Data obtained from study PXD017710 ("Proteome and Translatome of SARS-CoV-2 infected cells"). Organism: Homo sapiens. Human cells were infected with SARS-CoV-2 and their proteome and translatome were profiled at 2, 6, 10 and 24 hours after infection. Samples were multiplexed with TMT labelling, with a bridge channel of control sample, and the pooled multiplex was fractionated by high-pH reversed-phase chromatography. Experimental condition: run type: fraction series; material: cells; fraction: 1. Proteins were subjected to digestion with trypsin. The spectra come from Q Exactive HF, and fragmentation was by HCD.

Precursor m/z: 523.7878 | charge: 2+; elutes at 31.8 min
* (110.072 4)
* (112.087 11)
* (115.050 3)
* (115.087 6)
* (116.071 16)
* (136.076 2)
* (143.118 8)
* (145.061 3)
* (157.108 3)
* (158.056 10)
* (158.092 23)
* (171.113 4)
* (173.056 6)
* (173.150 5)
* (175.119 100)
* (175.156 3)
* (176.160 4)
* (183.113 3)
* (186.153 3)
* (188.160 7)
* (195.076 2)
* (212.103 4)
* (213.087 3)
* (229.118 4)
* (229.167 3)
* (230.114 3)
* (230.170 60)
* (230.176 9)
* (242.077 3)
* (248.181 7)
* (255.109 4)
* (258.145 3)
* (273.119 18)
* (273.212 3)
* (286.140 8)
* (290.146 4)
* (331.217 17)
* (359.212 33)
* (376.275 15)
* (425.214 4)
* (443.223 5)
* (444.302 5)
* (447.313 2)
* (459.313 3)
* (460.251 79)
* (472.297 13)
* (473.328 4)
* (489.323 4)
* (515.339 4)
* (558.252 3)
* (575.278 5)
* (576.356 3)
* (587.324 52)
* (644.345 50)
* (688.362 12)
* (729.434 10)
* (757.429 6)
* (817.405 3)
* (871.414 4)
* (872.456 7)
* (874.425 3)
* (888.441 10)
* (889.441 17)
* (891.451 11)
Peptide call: (+229.16)-ELDGIDR (0.99)
Elemental formula: C41[13C]4H76N11[15N]O16
Backbone bonds with an ion: 6 of 6
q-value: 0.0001
Species: Homo sapiens
Neutral mass: 1045.561 Da
Residues whose order the peaks leave open: none
Assignments:
* (110.072 4) n/a
* (112.087 11) imm. R-NH3
* (115.050 3) n/a
* (115.087 6) n/a
* (116.071 16) n/a
* (136.076 2) n/a
* (143.118 8) internal-GI-CO
* (145.061 3) internal-DG-CO
* (157.108 3) y(1)-H2O
* (158.056 10) n/a
* (158.092 23) y(1)-NH3
* (171.113 4) internal-GI
* (173.056 6) internal-DG
* (173.150 5) n/a
* (175.119 100) y(1)
* (175.156 3) n/a
* (176.160 4) n/a
* (183.113 3) n/a
* (186.153 3) n/a
* (188.160 7) n/a
* (195.076 2) n/a
* (212.103 4) n/a
* (213.087 3) n/a
* (229.118 4) internal-LD
* (229.167 3) n/a
* (230.114 3) n/a
* (230.170 60) intact tag
* (230.176 9) n/a
* (242.077 3) n/a
* (248.181 7) n/a
* (255.109 4) n/a
* (258.145 3) n/a
* (273.119 18) y(2)-NH3
* (273.212 3) n/a
* (286.140 8) internal-LDG
* (290.146 4) y(2)
* (331.217 17) a(1)
* (359.212 33) b(1)
* (376.275 15) n/a
* (425.214 4) n/a
* (443.223 5) y(4)-NH3
* (444.302 5) a(2)
* (447.313 2) n/a
* (459.313 3) n/a
* (460.251 79) y(4)
* (472.297 13) b(2)
* (473.328 4) n/a
* (489.323 4) n/a
* (515.339 4) n/a
* (558.252 3) y(5)-NH3
* (575.278 5) y(5)
* (576.356 3) n/a
* (587.324 52) b(3)
* (644.345 50) b(4)
* (688.362 12) y(6)
* (729.434 10) a(5)
* (757.429 6) b(5)
* (817.405 3) n/a
* (871.414 4) n/a
* (872.456 7) b(6)
* (874.425 3) n/a
* (888.441 10) n/a
* (889.441 17) n/a
* (891.451 11) n/a